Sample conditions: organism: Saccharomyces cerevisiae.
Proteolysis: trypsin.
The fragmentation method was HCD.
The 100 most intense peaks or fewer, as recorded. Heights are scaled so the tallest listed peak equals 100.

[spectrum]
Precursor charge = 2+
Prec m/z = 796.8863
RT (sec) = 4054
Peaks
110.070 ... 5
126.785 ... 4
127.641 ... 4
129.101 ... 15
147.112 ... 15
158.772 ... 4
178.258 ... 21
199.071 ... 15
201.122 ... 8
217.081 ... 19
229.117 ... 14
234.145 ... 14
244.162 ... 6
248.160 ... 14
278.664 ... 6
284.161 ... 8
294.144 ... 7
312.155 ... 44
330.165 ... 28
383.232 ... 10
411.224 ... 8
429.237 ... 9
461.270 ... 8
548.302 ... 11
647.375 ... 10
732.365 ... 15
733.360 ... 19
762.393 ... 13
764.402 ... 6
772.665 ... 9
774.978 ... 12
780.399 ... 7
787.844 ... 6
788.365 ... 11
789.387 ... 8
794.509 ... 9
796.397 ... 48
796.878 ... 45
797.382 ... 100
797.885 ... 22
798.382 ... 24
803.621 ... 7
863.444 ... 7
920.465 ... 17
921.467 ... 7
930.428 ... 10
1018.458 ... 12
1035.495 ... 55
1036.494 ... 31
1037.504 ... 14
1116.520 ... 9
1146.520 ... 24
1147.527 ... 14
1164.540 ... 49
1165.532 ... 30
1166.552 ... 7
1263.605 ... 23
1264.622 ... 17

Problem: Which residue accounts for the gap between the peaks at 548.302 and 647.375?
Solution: Measured gap 99.073 versus residue mass 99.068: a match to valine (V).

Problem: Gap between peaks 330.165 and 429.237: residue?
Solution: Observed difference: 99.072. Matching residue: valine (V). Residue mass: 99.068.

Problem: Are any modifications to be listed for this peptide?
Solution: Yes, as follows: deamidation on N6.

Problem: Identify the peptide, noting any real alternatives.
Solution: ESIVEN(+0.98)GTDVSNVTK, probability 99%

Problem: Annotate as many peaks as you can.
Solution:
ion	m/z
y1	147.112
y2	248.160
y4	461.270
y5	548.302
y6	647.375
y7	762.393
y8	863.444
y9	920.465
y10	1035.495
y11	1164.540
y12	1263.605
y14(2+)	732.365
b2	217.081
b3	330.165
b4	429.237
y1-H2O	129.101
y10-NH3	1018.458
y11-H2O	1146.520
b2-H2O	199.071
b3-H2O	312.155
b4-H2O	411.224
prec-NH3(2+)	788.365
internal SI	201.122
internal VE	229.117
y9 13C	921.467
y10 13C	1036.494
y10 13C2	1037.504
y11-H2O 13C	1147.527

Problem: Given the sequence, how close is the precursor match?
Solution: The m/z should be 796.8861 in theory, so the error is +0.2 ppm.

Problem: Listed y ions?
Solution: y1, y2, y4, y5, y6, y7, y8, y9, y10, y11, y12 and y14.

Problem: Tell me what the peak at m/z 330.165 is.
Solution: m/z 330.165: b3, the first 3 residues (ESI), charge 1+.